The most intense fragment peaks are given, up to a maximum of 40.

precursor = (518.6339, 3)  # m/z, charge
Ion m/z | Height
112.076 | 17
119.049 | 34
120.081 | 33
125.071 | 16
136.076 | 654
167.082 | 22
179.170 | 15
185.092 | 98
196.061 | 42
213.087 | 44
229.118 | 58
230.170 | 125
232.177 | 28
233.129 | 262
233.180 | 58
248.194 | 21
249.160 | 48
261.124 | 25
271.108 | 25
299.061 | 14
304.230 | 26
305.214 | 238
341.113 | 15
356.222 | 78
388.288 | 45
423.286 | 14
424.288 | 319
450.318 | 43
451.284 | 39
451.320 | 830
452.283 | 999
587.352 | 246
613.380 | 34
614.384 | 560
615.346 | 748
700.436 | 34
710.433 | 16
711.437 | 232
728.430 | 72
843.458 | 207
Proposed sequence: (tmtpro)-FYIDPYK(tmtpro)
Confidence: 99%
Calculated monoisotopic mass: 1552.8787 Da | Intensity explained: 89% | Protein: H/ACA ribonucleoprotein complex subunit 1 (GAR1, Q9NY12) | Position in protein: 144-150 | Protein's organism: Homo sapiens | Neutral mass: 1552.880 Da | Order not shown by the fragments: none
Peaks accounted for: 452.283 -> b1, 451.320 -> y1, 615.346 -> b2, 136.076 -> immonium Y, 614.384 -> y2, 424.288 -> a1, 233.129 -> internal PY-CO, 587.352 -> a2, 305.214 -> cleaved tag, 711.437 -> y3, 843.458 -> b4, 185.092 -> internal DP-CO, 356.222 -> y3(2+), 728.430 -> b3, 229.118 -> internal ID, 213.087 -> internal DP, 700.436 -> a3, 120.081 -> immonium F, 261.124 -> internal PY

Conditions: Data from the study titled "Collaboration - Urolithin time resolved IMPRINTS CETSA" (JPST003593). Species sampled: Homo sapiens. Time-resolved IMPRINTS-CETSA was used to profile changes in protein thermal stability and abundance in HEK293 cells treated with urolithin. Cells from three biological replicates treated with DMSO or urolithin for 30 min, 2 h, 6 h and 12 h were heated and multiplexed with TMT16 labels, and each multiplex was fractionated before LC-MS. HEK293 cells treated, heat-challenged (IMPRINTS-CETSA), soluble proteins digested, TMT16-labelled, pooled and fractionated offline; fractions analysed by LC-MS/MS on a Q Exactive. Peptides were produced with trypsin as the protease. Acquisition: HCD on Q Exactive.